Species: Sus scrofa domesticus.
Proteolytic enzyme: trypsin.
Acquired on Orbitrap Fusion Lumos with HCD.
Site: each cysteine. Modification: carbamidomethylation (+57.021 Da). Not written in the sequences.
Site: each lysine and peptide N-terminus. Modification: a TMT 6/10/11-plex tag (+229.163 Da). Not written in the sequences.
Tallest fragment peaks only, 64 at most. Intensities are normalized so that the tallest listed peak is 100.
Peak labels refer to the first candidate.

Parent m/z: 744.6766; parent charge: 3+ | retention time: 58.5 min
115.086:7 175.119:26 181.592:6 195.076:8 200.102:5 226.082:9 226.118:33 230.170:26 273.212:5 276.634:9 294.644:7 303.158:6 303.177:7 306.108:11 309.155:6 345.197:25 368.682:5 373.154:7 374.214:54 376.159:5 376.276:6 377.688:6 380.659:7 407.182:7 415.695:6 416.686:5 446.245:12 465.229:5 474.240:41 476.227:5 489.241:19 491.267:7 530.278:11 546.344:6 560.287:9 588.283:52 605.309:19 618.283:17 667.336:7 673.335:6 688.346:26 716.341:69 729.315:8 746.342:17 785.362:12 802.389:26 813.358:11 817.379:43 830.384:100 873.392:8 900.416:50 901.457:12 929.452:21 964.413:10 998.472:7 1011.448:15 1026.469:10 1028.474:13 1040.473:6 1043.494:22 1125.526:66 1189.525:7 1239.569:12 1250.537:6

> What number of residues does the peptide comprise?
Its length is 17 residues.

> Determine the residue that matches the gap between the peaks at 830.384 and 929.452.
Gap: 99.068 | Match: valine (V) | Residue mass: 99.068

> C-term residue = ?
Arginine [R].

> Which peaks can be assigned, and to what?
- 175.12: y(1) +R
- 303.18: y(2) +Q
- 374.21: y(3) +A
- 489.24: y(4) +D
- 618.28: y(5) +E
- 746.34: y(6) +Q
- 817.38: y(7) +A
- 964.41: y(8) +M[Oxidation]
- 1189.53: y(10) +PQ
- 345.20: b(1) +D
- 474.24: b(2) +E
- 588.28: b(3) +N
- 716.34: b(4) +Q
- 830.38: b(5) +N
- 929.45: b(6) +V
- 1043.49: b(7) +N
- 729.32: y(6)-NH3
- 900.42: y(8)-CH4SO
- 1028.47: y(9)-CH4SO
- 1125.53: y(10)-CH4SO
- 1239.57: y(11)-CH4SO
- 813.36: b(5)-NH3
- 1026.47: b(7)-NH3
- 446.25: a(2)
- 560.29: a(3)
- 688.35: a(4)
- 802.39: a(5)
- 901.46: a(6)
- 200.10: internal-AQ
- 226.12: internal-PQ
- 373.15: internal-PQM[Oxidation]
- 230.17: whole tag

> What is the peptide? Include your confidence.
#1 DENQNVNPQM[Oxidation]AQEDAQR: confident, 99%